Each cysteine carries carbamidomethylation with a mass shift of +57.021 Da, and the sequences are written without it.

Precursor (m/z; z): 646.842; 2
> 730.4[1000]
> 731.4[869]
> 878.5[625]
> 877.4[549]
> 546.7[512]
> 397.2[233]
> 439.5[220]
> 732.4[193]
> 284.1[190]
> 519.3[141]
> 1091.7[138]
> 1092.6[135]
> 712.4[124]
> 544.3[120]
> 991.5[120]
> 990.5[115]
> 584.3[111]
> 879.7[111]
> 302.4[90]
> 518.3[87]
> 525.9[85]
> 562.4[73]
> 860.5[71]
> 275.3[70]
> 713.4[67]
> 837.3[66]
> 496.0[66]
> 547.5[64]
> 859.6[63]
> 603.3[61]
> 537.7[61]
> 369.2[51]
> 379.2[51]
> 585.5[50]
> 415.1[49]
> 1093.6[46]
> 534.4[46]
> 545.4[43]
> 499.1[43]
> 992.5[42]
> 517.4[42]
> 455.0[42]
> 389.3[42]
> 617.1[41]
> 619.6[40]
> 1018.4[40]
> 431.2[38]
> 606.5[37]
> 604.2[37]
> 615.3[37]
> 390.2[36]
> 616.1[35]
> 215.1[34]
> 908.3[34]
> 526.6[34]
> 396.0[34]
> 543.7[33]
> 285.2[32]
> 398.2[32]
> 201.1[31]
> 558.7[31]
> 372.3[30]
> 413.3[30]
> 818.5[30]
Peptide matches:
* SITLFPDEN[Deamidated]KK 95%
Molecular formula: C58H93N13O20
Calculated mass: 1291.6660 Da
Backbone bonds with an ion: 8 of 10
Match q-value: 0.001
Protein: Ryanodine receptor 2 (Ryr2, E9Q401)
Residues: 1736-1746
Neutral mass: 1291.669 Da
Order taken from the database: P6-D7
Labelled peaks:
201.1 b2
275.3 y2
284.1 b3-H2O
302.4 b3
372.3 y3-H2O
390.2 y3
397.2 b4-H2O
398.2 b4-H2O M+1
519.3 y4
534.4 a5
544.3 b5-H2O
545.4 b5-H2O M+1
546.7 y9++
562.4 b5
603.3 y10++
731.4 y6
732.4 y6 M+1
860.5 y7-H2O
878.5 y7
879.7 y7 M+1
990.5 a9
991.5 y8
992.5 y8 M+1
1092.6 y9
1093.6 y9 M+1

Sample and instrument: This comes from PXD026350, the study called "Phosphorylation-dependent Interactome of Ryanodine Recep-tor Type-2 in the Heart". Material from Mus musculus was analysed. Recorded for this sample: material: heart ventricle lysate; treatment: anti-RyR2 antibody. Proteins were digested with trypsin. Mass spectrometer LTQ Orbitrap Discovery, fragmentation CID. Fragments were measured at unit resolution, so match them within 0.5 m/z.